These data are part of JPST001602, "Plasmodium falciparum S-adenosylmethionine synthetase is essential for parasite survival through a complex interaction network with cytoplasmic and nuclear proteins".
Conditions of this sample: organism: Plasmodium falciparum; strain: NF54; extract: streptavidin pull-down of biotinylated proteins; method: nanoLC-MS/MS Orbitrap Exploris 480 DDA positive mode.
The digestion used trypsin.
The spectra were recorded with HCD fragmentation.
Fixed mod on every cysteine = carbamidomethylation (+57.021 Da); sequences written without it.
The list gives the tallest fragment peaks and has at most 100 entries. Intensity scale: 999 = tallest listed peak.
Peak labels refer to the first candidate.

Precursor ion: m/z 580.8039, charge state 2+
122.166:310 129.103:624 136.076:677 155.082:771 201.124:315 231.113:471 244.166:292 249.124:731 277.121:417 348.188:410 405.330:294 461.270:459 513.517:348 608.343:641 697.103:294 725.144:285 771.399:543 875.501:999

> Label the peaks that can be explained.
mz,ion
348.188,y3
461.270,y4
608.343,y5
771.399,y6
277.121,b2
129.103,y1-H2O
249.124,a2
136.076,Y immonium

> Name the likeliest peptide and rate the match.
* EFLYFINSK (confidence 0.99)

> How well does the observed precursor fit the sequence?
Theory gives m/z 580.8030; the error is then +1.6 ppm.